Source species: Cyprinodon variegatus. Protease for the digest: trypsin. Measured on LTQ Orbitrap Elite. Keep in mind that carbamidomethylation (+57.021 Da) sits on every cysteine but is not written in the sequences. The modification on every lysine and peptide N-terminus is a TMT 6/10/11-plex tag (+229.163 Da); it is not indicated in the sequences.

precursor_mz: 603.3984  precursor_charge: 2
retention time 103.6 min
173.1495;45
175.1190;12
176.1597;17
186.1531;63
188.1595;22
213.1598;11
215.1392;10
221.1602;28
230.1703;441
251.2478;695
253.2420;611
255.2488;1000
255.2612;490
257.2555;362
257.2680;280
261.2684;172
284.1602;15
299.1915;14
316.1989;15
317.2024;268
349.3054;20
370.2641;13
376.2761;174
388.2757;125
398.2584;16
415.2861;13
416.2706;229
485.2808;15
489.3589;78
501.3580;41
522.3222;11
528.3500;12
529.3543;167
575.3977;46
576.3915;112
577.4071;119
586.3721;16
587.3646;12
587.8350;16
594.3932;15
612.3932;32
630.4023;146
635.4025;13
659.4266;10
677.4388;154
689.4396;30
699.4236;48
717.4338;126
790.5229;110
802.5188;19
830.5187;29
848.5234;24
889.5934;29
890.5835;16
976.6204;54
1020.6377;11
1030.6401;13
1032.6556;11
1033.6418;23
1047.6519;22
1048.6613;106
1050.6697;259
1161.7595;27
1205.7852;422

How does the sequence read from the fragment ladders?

Taking the precursor at m/z 603.3984 with its charge of 2+, we get a neutral mass of 1204.782 Da.

y ladder (C-terminus first), start = water + proton (19.018):
y1 376.2761: +357.2583 = K(+229.16)
y2 489.3589: +113.0828 = L/I
y3 576.3915: +87.0326 = S
y4 677.4388: +101.0473 = T
y5 790.5229: +113.0841 = L/I
y6 889.5934: +99.0705 = V
Gap from the last y ion to MH+: 316.20 = S with the terminal +229.16

Here is the b series, read from the N-terminus and starting from a proton (1.007):
b1 317.2024: +316.1951 = S with the terminal +229.16
b2 416.2706: +99.0682 = V
b3 529.3543: +113.0837 = L/I
b4 630.4023: +101.0480 = T
b5 717.4338: +87.0315 = S
b6 830.5187: +113.0849 = L/I
From the last b ion to the whole peptide (MH+, less water): 357.26 = K(+229.16)

So the match is SVLTSLK, and its mass works out to 1204.780 Da. Caveat: nothing in these steps tells L from I.

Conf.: 98%
Peak identities: 230.1703 [cleaved tag] | 1205.7852 [parent] | 317.2024 [b1] | 416.2706 [b2] | 376.2761 [y1] | 529.3543 [b3] | 677.4388 [y4] | 630.4023 [b4] | 717.4338 [b5] | 388.2757 [a2] | 576.3915 [y3] | 790.5229 [y5] | 489.3589 [y2] | 699.4236 [b5-H2O] | 501.3580 [a3] | 612.3932 [b4-H2O] | 689.4396 [a5] | 830.5187 [b6] | 889.5934 [y6] | 802.5188 [a6] | 398.2584 [b2-H2O] | 594.3932 [parent-H2O++] | 659.4266 [y4-H2O]